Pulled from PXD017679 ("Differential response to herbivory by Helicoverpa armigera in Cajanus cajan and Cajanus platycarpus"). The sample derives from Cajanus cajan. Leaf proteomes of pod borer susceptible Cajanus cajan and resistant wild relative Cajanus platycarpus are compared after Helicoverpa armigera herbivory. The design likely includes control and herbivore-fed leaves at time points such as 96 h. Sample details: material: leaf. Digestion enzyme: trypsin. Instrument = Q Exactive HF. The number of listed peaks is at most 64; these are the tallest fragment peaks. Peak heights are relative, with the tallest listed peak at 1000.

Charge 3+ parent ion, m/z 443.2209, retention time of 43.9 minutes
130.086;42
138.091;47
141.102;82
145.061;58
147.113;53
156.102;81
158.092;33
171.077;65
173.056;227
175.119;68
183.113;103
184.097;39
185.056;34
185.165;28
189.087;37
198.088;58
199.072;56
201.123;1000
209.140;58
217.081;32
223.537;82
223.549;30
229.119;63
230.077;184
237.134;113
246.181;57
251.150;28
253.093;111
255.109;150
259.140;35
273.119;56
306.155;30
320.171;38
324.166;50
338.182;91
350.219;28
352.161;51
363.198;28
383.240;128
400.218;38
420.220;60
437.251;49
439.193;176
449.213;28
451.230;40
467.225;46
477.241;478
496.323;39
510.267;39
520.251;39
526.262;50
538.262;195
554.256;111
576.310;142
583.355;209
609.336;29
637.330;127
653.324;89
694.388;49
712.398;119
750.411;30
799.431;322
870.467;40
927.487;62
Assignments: 147.113 (y1), 246.181 (y2), 383.240 (y3), 496.323 (y4), 583.355 (y5), 712.398 (y6), 799.431 (y7), 400.218 (y7++), 870.467 (y8), 927.487 (y9), 229.119 (b2), 130.086 (y1-NH3), 694.388 (y6-H2O), 201.123 (a2), 230.077 (int GDG), 320.171 (int SLH-H2O), 338.182 (int SLH), 350.219 (int LHV), 437.251 (int SLHV), 467.225 (int ESLH)
Hits:
- DLGDGASESLHVK	0.99
Formula: C55H90N16O22
Theoretical neutral mass: 1326.6416 Da
Precursor mass error: -0.5 ppm
Share of listed intensity explained: 43%
Bonds covered: 10 of 12
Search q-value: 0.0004
Protein: Fructose-bisphosphate aldolase (KK1_042361, A0A151R1P9)
Species: Cajanus cajan
Measured neutral mass: 1326.641 Da
Looks chimeric with: SVHDVVLVGGSTR/3 at m/z 442.58, with 175.119 (y1), 324.166 (b3), 363.198 (y3), 420.220 (y4), 439.193 (b4), 477.241 (y5), 538.262 (b5), 576.310 (y6), 637.330 (b6), 750.411 (b7)